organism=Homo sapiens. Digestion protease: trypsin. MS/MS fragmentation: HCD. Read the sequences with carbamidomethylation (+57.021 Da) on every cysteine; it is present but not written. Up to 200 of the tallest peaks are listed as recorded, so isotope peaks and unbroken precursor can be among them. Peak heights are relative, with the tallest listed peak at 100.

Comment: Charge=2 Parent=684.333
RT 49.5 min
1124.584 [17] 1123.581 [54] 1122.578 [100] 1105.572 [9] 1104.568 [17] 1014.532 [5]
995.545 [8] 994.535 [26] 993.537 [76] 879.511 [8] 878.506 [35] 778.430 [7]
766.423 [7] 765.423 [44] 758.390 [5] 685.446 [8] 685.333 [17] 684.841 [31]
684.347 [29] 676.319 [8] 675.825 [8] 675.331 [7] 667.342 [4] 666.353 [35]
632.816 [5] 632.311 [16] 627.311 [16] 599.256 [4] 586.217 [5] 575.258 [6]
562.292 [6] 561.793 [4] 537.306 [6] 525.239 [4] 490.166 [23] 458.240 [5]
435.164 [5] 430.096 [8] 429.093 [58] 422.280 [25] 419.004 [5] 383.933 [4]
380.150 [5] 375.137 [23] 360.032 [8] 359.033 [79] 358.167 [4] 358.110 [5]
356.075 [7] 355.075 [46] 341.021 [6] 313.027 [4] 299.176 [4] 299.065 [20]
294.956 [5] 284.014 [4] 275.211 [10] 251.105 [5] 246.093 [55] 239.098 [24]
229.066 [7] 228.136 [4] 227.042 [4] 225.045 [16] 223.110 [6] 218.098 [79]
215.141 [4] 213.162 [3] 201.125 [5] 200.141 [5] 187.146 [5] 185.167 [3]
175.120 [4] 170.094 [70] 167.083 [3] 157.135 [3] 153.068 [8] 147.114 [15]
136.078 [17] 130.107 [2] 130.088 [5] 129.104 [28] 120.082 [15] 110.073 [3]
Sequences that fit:
* NMEDLVEDFKK (99%)
Molecular formula: C59H94N14O21S; Theoretical neutral mass: 1366.6439 Da; Matched intensity: 56%; Cleavages seen: 10 of 10; From protein: Keratin, type II cytoskeletal 3 (KRT3, P12035)
Ions assigned:
- 120.082: Imm-F
- 129.104: y(1)-H2O
- 130.088: y(1)-NH3
- 130.107: y(1)-H2O 13C
- 147.114: y(1)
- 185.167: LV-CO internal
- 213.162: LV internal
- 218.098: a(2)
- 229.066: b(2)-NH3
- 246.093: b(2)
- 275.211: y(2)
- 358.110: b(3)-NH3
- 358.167: EDL internal
- 375.137: b(3)
- 422.280: y(3)
- 490.166: b(4)
- 537.306: y(4)
- 561.793: y(9) 2+
- 562.292: y(9) 2+ 13C
- 627.311: y(10) 2+
- 666.353: y(5)
- 675.331: parent-H2O 2+
- 675.825: parent-NH3 2+
- 765.423: y(6)
- 766.423: y(6) 13C
- 878.506: y(7)
- 879.511: y(7) 13C
- 993.537: y(8)
- 994.535: y(8) 13C
- 995.545: y(8) 13C2
- 1104.568: y(9)-H2O
- 1105.572: y(9)-H2O 13C
- 1122.578: y(9)
- 1123.581: y(9) 13C
- 1124.584: y(9) 13C2